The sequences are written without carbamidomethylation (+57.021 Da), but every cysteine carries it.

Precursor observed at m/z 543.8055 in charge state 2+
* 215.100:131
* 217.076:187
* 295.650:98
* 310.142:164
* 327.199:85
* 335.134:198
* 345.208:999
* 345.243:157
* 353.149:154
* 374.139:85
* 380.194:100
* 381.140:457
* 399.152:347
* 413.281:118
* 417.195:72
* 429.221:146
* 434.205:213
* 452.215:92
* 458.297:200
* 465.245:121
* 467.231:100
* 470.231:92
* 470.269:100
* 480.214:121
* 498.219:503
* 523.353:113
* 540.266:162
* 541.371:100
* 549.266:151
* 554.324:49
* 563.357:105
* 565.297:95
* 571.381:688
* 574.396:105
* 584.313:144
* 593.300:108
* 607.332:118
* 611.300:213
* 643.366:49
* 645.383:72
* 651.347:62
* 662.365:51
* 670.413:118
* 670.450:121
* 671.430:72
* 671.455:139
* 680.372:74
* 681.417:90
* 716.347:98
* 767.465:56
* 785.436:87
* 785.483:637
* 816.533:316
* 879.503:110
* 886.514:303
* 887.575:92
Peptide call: EATDVLITPK
P(correct): 0.99
Modified residues: none
Monoisotopic mass: 1085.5968 Da
Precursor error: -0.4 ppm
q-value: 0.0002
Stretches of unproven order: E1-A2, T8-K10
Assigned peaks: 327.199 [y3-H2O]; 345.208 [y3]; 399.152 [b4-H2O]; 458.297 [y4]; 498.219 [b5-H2O]; 571.381 [y5]; 611.300 [b6-H2O]; 670.450 [y6]; 767.465 [y7-H2O]; 785.483 [y7]; 886.514 [y8]

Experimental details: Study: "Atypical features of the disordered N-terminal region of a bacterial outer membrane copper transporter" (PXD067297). Material from Caulobacter vibrioides NA1000 was analysed. Sample conditions: strain: NA1000; medium: PYE. Digested with trypsin. Analysis was carried out on timsTOF Pro.